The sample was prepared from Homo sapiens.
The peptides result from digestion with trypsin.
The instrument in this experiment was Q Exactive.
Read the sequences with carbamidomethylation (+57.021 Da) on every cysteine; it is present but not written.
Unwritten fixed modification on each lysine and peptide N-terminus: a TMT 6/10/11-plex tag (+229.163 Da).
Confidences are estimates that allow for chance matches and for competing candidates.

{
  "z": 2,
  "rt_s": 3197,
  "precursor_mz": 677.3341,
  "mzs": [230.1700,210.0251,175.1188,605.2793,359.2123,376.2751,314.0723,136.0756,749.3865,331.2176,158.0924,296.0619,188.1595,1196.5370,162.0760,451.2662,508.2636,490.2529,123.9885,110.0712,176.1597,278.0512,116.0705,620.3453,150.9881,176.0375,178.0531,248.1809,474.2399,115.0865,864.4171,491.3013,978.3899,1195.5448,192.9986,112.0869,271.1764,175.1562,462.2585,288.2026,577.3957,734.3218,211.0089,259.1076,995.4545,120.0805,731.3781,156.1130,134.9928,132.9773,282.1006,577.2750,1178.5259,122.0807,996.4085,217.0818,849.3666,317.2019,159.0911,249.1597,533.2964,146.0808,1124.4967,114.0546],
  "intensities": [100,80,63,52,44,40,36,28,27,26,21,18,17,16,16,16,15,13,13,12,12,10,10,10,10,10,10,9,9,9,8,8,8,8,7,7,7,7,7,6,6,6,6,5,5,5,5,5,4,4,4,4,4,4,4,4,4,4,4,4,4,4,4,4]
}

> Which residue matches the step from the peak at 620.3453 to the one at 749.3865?
The gap amounts to 129.0412; the matching residue is glutamate (E) at residue mass 129.0426.

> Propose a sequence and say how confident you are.
EMDEEDK (0.99)

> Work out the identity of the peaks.
230.1700 = cleaved tag | 331.2176 = a1+ | 359.2123 = b1+ | 376.2751 = y1+ | 462.2585 = a2+ | 490.2529 = b2+ | 491.3013 = y2+ | 605.2793 = b3+ | 620.3453 = y3+ | 731.3781 = y4-H2O+ | 734.3218 = b4+ | 749.3865 = y4+ | 864.4171 = y5+ | 978.3899 = b6+ | 995.4545 = y6+

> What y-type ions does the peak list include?
y1, y2, y3, y4, y5 and y6.

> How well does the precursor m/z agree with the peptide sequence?
The expected m/z is 677.3340, making the error +0.1 ppm.